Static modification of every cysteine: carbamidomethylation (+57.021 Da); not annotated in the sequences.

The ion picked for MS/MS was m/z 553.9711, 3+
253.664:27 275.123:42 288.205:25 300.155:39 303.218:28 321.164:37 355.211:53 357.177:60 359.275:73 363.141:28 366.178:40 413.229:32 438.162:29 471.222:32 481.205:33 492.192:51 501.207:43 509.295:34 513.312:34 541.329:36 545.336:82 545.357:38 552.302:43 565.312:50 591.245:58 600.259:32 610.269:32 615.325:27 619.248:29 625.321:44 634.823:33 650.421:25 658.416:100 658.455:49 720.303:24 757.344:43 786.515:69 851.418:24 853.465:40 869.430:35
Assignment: VEQNEHHKLGELVK (90%)
Molecular formula: C72H118N22O23 | Monoisotopic mass: 1658.8740 Da | Share of listed intensity explained: 27% | Bond coverage: 6 of 13 | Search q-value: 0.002 | Order taken from the database: V1-Q3, G10-K14
Fragment annotation: 300.155 is int. LGE, 357.177 is b3, 471.222 is b4, 545.336 is y5, 600.259 is b5, 658.416 is y6, 720.303 is b6-NH3, 786.515 is y7

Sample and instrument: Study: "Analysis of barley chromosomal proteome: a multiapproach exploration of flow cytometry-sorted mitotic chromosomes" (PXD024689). The sample was taken from Hordeum vulgare. The sample: strain: Morex. Digestion was done with trypsin. Data were collected on maXis.